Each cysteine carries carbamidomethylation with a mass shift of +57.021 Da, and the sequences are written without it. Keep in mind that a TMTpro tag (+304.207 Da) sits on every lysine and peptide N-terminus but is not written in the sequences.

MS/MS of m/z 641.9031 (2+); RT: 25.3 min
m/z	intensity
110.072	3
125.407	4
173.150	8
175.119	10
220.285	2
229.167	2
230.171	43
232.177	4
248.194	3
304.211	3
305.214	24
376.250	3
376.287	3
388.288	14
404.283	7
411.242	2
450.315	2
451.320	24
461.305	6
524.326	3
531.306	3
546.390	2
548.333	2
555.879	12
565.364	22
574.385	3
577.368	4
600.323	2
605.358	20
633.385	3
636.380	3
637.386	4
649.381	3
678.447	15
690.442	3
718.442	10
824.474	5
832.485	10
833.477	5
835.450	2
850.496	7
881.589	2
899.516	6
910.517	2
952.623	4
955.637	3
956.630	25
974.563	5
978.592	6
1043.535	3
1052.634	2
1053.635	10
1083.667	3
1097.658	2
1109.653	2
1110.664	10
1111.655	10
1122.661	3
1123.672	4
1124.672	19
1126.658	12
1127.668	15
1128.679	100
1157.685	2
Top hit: ATAGLNK
Conf.: 90%
Modified residues: only the fixed ones
Formula: C44[13C]14H101N11[15N]4O16
Theoretical neutral mass: 1281.7902 Da
Share of listed intensity explained: 24%
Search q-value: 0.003
Neutral mass: 1281.792 Da
Peak identities: y(1) at 451.320 | y(2) at 565.364 | y(3) at 678.447 | b(1) at 376.250 | b(3) at 548.333 | b(4) at 605.358 | b(5) at 718.442 | b(6) at 832.485 | parent-NH3++ at 633.385 | whole tag at 305.214

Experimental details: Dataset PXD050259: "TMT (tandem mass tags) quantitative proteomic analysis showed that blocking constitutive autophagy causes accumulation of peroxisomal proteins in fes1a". Sampled organism(s): Arabidopsis thaliana. Proteolysis: trypsin. Instrument: Q Exactive HF; fragmentation: HCD.